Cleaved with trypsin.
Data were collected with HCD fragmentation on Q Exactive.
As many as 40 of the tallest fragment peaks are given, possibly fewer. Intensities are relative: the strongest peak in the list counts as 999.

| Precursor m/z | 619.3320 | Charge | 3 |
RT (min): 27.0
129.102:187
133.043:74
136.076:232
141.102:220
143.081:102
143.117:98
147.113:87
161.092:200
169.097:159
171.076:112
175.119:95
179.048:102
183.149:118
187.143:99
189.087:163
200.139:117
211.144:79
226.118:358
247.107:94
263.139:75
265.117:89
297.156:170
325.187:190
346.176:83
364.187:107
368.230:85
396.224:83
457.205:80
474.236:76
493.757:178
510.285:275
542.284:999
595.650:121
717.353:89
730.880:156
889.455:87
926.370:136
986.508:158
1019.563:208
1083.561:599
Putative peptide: no confident match